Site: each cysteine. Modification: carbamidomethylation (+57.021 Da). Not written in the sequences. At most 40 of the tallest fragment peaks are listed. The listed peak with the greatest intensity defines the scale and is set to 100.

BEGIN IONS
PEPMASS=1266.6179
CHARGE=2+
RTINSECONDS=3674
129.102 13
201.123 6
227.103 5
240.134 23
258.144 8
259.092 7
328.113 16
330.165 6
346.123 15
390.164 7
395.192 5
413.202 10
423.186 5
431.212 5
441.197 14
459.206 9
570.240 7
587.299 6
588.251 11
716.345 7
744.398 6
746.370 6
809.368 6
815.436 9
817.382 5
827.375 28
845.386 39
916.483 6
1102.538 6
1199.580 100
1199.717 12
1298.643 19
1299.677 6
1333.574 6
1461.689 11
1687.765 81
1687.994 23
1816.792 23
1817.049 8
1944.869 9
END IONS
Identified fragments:
b2: 259.092
b3-H2O: 328.113
internal ESL: 330.165
b3: 346.123
internal PEY: 390.164
a4: 431.212
b4-H2O: 441.197
b4: 459.206
b5-H2O: 570.240
b5: 588.251
b6: 716.345
y8: 744.398
y9: 815.436
b7-H2O: 827.375
b7: 845.386
y10: 916.483
Sequence: EESLEKEPEYVPWTATSGPGGIR
Match confidence: very likely, 90%
Modified residues: none; Chemical formula: C112H170N28O39; Monoisotopic mass: 2531.2180 Da; Error: +1.3 ppm; Organism: Homo sapiens; Neutral mass: 2531.221 Da; Stretches of unproven order: P8-W13, T16-R23

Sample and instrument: The origin of the sample is Homo sapiens. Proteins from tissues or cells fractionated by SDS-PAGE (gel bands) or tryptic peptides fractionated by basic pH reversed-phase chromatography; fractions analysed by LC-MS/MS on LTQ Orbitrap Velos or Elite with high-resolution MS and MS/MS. The sample: clinical group: histologically normal; time: adult; material: CD8+ T cells; extract: basic reversed-phase peptide fractionation; method: basic reversed-phase fractionation, LTQ Orbitrap Elite; fraction: 07. The protein sample was treated with trypsin for digestion. The fragments were produced by HCD.